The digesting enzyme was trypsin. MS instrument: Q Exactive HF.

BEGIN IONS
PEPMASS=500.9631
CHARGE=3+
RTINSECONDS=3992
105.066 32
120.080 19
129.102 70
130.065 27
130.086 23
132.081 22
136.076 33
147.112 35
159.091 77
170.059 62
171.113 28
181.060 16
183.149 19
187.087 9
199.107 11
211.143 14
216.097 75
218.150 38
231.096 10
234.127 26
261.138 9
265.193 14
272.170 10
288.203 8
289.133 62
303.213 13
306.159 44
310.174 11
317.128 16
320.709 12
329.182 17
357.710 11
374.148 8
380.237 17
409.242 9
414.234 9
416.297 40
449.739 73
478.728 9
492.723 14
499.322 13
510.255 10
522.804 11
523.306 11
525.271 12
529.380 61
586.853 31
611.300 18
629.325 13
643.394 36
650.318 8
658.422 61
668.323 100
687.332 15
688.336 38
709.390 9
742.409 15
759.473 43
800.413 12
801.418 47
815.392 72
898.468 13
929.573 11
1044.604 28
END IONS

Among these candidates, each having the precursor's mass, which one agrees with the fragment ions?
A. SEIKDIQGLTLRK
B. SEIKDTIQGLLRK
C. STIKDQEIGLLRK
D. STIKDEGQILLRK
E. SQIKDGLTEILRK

E = SQIKDGLTEILRK.

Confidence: high
Assigned peaks: 147.112 y1, 303.213 y2, 416.297 y3, 529.380 y4, 265.193 y4++, 658.422 y5, 759.473 y6, 380.237 y6++, 929.573 y8, 1044.604 y9, 522.804 y9++, 586.853 y10++, 643.394 y11++, 216.097 b2, 329.182 b3, 629.325 b6, 742.409 b7, 129.102 y1-H2O, 130.086 y1-NH3, 320.709 y5-H2O++, 306.159 b6-H2O++, 414.234 internal IKDG, 523.306 y9++ iso1